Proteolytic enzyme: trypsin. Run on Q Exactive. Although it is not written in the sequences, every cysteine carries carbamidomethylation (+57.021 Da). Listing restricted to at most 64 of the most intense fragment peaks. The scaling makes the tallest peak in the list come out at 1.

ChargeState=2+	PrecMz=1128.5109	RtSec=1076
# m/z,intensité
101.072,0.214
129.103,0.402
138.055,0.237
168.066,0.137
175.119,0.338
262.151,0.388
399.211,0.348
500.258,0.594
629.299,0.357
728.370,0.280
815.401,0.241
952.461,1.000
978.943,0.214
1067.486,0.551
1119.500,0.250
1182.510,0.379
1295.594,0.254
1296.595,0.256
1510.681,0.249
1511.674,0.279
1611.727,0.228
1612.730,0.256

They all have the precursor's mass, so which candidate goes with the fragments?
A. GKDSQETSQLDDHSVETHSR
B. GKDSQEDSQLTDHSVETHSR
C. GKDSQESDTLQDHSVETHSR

A, namely GKDSQETSQLDDHSVETHSR. How many b and y ions match? 13 for A, 10 for B and 10 for C.

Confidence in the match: confident
Peak annotations: imm Q at 101.07, y1 at 175.12, y2 at 262.15, y3 at 399.21, y4 at 500.26, y5 at 629.30, y6 at 728.37, y7 at 815.40, y8 at 952.46, y9 at 1067.49, parent-H2O++ at 1119.50, y10 at 1182.51, y11 at 1295.59, y11 isotope at 1296.60, y13 at 1510.68, y13 isotope at 1511.67, y14 at 1611.73, y14 isotope at 1612.73